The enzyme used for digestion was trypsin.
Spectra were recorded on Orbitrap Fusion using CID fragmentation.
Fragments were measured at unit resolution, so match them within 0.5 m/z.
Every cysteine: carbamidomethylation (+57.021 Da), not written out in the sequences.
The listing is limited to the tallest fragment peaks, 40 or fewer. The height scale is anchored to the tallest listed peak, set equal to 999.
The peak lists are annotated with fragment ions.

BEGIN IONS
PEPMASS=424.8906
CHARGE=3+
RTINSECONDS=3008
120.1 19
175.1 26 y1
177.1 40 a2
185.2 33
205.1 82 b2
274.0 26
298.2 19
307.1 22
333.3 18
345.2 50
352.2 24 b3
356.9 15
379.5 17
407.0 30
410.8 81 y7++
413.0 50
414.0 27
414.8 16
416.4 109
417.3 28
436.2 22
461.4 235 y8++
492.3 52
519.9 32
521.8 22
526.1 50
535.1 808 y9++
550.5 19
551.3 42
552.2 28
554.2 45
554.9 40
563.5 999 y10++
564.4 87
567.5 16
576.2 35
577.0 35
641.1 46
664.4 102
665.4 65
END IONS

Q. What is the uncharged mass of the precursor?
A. 1271.650 Da, which is the difference m/z − 1.00728 multiplied by 3.

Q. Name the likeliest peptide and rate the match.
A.
- FGFTSLKAMDR 0.99

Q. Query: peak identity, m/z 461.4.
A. That peak, m/z 461.4, is y8++: the last 8 residues (TSLKAMDR), charge 2+.

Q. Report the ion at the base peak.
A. m/z 563.5 is identified as y10++, representing the last 10 residues (GFTSLKAMDR), charge 2+.

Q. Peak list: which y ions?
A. y1, y7, y8, y9 and y10.